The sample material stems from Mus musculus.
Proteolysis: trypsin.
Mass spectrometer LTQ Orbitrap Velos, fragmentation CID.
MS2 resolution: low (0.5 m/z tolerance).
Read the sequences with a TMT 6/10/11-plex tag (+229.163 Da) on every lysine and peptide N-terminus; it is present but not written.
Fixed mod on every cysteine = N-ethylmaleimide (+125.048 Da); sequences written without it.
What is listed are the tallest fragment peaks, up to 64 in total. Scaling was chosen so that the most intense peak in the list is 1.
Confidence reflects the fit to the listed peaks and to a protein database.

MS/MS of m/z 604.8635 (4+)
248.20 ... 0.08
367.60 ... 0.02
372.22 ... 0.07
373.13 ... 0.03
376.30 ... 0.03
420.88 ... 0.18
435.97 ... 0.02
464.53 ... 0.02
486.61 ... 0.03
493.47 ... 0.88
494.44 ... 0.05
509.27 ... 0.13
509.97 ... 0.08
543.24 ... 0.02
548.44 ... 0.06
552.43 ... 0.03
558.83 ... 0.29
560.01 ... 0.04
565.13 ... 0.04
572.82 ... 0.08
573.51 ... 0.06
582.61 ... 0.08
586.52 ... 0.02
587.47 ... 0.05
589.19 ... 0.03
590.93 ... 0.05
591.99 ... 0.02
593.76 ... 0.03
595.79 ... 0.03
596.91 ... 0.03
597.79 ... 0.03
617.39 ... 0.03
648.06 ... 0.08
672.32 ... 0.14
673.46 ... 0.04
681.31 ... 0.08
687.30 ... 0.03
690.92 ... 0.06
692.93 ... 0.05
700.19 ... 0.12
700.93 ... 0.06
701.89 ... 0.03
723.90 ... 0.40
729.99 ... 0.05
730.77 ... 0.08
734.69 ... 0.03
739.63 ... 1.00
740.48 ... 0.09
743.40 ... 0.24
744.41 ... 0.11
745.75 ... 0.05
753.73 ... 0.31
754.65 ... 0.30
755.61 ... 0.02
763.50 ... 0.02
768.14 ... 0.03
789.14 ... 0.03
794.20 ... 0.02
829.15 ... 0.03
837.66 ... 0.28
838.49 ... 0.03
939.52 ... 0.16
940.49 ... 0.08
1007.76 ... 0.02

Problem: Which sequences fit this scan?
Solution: ETIVAPVPFDFTHKK, 0.99

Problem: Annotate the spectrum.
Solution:
376.30 y1
690.92 y7²⁺
739.63 y8²⁺
493.47 y8³⁺
789.14 y9²⁺
837.66 y10²⁺
558.83 y10³⁺
672.32 b4
743.40 b5
420.88 b6²⁺
939.52 b7
723.90 b11²⁺
673.46 b4 iso1
744.41 b5 iso1
940.49 b7 iso1

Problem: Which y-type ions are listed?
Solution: y1, y7, y8, y9 and y10.

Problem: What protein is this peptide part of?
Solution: Elongation factor G, mitochondrial (Gfm1, Q8K0D5), residues 527 to 541.